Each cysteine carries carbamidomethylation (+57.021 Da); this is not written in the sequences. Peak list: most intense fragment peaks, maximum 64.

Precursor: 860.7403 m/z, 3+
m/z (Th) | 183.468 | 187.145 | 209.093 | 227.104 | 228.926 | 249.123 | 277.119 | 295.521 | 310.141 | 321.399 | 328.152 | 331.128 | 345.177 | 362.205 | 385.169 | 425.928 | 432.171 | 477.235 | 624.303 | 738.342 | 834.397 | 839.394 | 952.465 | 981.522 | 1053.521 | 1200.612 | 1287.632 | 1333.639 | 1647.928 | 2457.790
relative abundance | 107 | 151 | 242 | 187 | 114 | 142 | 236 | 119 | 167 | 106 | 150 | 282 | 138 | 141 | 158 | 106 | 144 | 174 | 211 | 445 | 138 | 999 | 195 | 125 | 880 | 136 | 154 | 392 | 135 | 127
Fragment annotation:
- 839.39: y7
- 1053.52: y9
- 738.34: y6
- 331.13: DQS internal
- 277.12: FE internal
- 624.30: y5
- 952.47: y8
- 227.10: b2-H2O
- 477.24: y4
- 385.17: b4-H2O
- 1287.63: y11
- 328.15: b3-H2O
- 249.12: FT internal
- 362.21: y3
- 345.18: y3-NH3
- 1200.61: y10
Rank 1: [Acetyl]-TTTGGDVTLFEESFTITNFDQSK 90%
Modified residues: acetylation on the N-terminus
Calculated mass: 2579.1915 Da
Precursor error: +2.9 ppm
Matched intensity: 68%
Bonds covered: 9 of 22
Protein: DNA-directed RNA polymerases I, II, and III subunit RPABC3 (BJF96_g8590, A0A2J8D0V0)
Organism: Verticillium dahliae
Precursor neutral mass: 2579.199 Da
Residues the ladder does not order: T1-E12, Q21-K23

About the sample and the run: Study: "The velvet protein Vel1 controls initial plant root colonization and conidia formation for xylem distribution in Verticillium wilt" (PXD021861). This one is from Verticillium dahliae JR2. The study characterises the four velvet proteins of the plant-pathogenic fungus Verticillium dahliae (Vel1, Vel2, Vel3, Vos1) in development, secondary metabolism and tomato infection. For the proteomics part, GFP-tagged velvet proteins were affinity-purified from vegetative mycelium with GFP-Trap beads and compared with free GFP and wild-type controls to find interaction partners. Sample details: strain: JR2; material: mycelium; medium: potato dextrose medium; time: 72 h growth; extract: GFP-Trap affinity pull-down. Proteins were proteolysed with trypsin. The measurements were made on Q Exactive HF. Fragment peaks have been charge-reduced to 1+ wherever their charge could be determined.